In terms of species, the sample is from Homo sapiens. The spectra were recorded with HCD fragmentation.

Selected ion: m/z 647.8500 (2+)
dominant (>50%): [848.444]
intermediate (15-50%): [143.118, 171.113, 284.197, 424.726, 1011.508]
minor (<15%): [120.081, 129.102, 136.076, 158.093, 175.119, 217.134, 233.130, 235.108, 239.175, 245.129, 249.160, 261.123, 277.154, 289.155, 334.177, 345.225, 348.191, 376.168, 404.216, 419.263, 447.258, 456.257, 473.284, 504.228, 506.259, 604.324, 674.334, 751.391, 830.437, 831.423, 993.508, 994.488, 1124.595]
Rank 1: AVIYPFMQGLR
P(correct): 99%
Mods: none | Chemical formula: C61H95N15O14S | Calculated monoisotopic mass: 1293.6904 Da | Share of listed intensity explained: 95% | Bond coverage: 8 of 10 | Protein: DENN domain-containing protein 2D (DENND2D, Q9H6A0) | Location: 182-192 | Precursor neutral mass: 1293.685 Da
Labelled peaks:
848.444 y7
1011.508 y8
171.113 b2
284.197 b3
424.726 y7(2+)
143.118 a2
751.391 y6
1124.595 y9
136.076 immonium Y
604.324 y5
249.160 internal IY-CO
506.259 y8(2+)
217.134 internal PF-CO
245.129 internal PF
120.081 immonium F
175.119 y1
473.284 y4
277.154 internal IY
831.423 y7-NH3
345.225 y3
419.263 a4
233.130 internal YP-CO
504.228 internal PFMQ
994.488 y8-NH3
261.123 internal YP
158.093 y1-NH3
456.257 y4-NH3
376.168 internal PFM
447.258 b4
674.334 internal PFMQGL